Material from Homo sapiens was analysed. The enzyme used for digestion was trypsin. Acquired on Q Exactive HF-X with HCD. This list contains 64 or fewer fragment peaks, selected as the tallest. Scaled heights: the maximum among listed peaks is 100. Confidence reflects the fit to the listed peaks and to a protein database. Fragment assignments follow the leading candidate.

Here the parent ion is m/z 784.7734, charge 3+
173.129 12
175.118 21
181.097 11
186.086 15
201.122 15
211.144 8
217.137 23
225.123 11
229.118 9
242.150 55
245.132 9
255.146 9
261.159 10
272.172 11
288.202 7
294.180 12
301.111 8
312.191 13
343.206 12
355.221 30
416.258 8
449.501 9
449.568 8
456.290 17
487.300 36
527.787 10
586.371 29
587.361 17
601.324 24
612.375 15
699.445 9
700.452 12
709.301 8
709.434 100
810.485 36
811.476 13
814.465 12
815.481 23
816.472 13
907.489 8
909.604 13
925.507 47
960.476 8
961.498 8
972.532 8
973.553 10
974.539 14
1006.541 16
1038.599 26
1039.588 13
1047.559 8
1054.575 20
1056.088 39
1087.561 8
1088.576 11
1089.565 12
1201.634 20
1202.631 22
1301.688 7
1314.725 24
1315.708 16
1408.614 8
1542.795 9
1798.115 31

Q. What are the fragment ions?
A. y1 175.118; LD-CO internal 201.122; PL internal 211.144; LM-CO internal 217.137; b2-NH3 225.123; LD internal 229.118; b2 242.150; LM internal 245.132; y2-NH3 255.146; FL internal 261.159; y2 272.172; y3 343.206; y7++ 355.221; y4 456.290; b9++ 527.787; b10++ 601.324; y6 612.375; y7 709.434; y8 810.485; y9-H2O 907.489; y9 925.507; y18++ 1006.541; y10 1038.599; y19-NH3++ 1047.559; b9 1054.575; y19++ 1056.088; b10 1201.634; b10 isotope 1202.631; b11 1314.725

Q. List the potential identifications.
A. IQVSERPLMFLLDTPGVLAPR
Estimated probability: 99%
Competing matches: none close

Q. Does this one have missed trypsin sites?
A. Zero.